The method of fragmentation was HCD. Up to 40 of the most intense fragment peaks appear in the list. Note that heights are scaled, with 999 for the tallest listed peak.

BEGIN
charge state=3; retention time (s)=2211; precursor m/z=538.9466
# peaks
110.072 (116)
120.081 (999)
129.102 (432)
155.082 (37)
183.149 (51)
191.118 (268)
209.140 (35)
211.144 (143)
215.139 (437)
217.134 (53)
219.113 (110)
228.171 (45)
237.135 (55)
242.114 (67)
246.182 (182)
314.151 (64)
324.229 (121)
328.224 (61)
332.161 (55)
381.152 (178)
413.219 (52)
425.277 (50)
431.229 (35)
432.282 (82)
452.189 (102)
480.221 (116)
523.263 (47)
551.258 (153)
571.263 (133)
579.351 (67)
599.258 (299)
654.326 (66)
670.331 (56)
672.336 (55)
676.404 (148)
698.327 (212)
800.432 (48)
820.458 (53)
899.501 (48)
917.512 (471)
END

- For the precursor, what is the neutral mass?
  1613.818 Da, calculated as (m/z − 1.00728) × 3.

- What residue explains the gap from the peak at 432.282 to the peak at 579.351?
  The observed gap, 147.069, agrees with the residue mass of phenylalanine (F), 147.068.

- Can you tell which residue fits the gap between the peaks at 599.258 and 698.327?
  Difference 99.069, in line with valine (V) (residue mass 99.068).

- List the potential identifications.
  FADQHVPGSPFSVKV (99%)

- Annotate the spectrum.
  110.072,imm H
120.081,imm F
155.082,internal-PG
191.118,a2+
209.140,internal-HV-CO
219.113,b2+
228.171,y2-H2O+
237.135,internal-HV
242.114,internal-PGS
246.182,y2+
314.151,internal-SPF-H2O
328.224,y3-NH3+
332.161,internal-SPF
381.152,internal-DQH
431.229,internal-PFSV
432.282,y4+
452.189,internal-ADQH
480.221,internal-DQHV
571.263,a5+
579.351,y5+
599.258,b5+
670.331,a6+
676.404,y6+
698.327,b6+
820.458,y8+
899.501,y9-H2O+
917.512,y9+

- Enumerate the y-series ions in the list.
  y2, y4, y5, y6, y8 and y9.

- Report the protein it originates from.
  Filamin-A (FLNA, P21333), residues 2120 to 2134.

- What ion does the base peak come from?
  Identity of m/z 120.081: imm F - the immonium ion of phenylalanine.

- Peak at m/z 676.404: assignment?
  m/z: 676.404 | Ion: y6+ | Description: the last 6 residues (PFSVKV), charge 1+